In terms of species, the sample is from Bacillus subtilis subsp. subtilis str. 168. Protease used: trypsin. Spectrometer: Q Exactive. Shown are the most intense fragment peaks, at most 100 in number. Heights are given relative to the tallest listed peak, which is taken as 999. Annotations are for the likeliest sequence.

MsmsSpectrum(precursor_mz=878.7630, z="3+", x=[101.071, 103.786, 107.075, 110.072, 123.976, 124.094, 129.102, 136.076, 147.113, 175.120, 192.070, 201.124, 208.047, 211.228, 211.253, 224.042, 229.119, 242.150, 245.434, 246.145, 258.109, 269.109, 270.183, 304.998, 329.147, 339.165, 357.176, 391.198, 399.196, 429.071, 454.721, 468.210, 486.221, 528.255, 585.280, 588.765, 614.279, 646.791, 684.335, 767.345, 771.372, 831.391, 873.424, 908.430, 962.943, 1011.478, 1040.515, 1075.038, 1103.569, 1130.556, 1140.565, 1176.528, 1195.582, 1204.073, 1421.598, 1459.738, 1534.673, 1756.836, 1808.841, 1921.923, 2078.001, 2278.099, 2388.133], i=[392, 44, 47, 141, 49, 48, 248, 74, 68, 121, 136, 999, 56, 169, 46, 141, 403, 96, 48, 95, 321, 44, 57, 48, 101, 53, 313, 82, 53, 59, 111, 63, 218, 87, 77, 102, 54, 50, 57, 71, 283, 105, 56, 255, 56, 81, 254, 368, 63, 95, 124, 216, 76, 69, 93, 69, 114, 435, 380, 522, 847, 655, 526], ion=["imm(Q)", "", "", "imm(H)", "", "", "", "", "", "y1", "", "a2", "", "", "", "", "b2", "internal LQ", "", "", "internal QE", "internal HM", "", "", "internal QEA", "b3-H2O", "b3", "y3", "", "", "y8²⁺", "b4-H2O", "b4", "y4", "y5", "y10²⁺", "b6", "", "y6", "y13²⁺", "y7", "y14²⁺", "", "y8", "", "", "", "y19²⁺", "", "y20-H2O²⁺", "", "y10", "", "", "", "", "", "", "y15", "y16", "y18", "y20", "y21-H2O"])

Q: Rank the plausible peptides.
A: DLQEAGVLFKIEDHMHSVGHSER (confidence 0.99)

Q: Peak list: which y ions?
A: y1, y3, y4, y5, y6, y7, y8, y10, y13, y14, y15, y16, y18, y19 and y20.